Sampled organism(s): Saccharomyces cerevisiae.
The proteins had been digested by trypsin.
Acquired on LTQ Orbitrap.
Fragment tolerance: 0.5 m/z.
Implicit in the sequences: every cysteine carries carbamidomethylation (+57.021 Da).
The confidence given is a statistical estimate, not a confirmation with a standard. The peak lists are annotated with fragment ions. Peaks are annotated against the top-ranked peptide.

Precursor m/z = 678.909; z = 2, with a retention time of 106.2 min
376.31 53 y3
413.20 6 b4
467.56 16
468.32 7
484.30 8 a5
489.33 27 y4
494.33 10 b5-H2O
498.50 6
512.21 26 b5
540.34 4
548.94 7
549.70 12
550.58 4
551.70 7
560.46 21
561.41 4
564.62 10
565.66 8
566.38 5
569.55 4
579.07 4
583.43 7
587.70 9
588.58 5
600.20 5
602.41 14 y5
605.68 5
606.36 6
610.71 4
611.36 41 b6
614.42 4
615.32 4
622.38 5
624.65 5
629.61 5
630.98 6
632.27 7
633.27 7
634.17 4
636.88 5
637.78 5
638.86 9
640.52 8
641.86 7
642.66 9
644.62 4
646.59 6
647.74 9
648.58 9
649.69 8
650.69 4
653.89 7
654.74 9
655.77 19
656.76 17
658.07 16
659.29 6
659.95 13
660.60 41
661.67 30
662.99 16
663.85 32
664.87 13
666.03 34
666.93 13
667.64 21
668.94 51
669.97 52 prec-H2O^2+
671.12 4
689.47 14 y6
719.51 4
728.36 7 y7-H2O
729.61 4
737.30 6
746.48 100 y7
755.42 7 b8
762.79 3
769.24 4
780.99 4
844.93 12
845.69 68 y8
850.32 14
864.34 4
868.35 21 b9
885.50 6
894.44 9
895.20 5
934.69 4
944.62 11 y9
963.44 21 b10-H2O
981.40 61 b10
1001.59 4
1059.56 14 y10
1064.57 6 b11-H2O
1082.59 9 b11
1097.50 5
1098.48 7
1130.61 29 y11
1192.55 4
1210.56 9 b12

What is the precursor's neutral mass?
1355.803 Da, where the mass equals 2 times (m/z − 1.00728).

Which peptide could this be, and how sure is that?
{"LLADVVGSILTQK": "99%"}

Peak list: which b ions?
b4, b5, b6, b8, b9, b10, b11 and b12.